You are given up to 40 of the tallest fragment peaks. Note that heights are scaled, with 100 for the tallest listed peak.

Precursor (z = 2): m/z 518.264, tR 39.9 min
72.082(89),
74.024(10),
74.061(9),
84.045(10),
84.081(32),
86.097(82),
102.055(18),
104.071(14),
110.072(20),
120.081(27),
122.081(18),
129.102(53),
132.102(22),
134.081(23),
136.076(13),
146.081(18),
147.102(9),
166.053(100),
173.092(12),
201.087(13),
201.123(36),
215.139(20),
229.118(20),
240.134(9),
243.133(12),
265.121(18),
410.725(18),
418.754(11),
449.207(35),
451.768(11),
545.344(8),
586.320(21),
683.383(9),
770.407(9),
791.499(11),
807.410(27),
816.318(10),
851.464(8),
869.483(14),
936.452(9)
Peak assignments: 807.410: y(7) | 936.452: y(8) +E | 229.118: b(2) +VE | 201.123: a(2) | 72.082: V immonium | 84.045: E-18 immonium | 102.055: E immonium | 120.081: F immonium
Putative peptide: VENFRSQGV 60%

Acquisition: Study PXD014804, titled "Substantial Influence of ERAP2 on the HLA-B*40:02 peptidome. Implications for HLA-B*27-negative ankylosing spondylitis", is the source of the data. The sample was prepared from Homo sapiens. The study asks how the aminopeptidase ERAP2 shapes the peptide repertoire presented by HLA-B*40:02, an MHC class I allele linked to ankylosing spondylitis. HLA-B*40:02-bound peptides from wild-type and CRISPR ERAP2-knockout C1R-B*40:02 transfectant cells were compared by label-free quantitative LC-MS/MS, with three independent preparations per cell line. Experimental condition: strain: HMy2.C1R transfected with HLA-B*40:02; material: B lymphoblastoid cells; extract: HLA class I-bound peptides (W6/32 immunoaffinity, acid elution). No protease step here; the peptides were measured undigested. The instrument in this experiment was Q Exactive; ions were fragmented by HCD.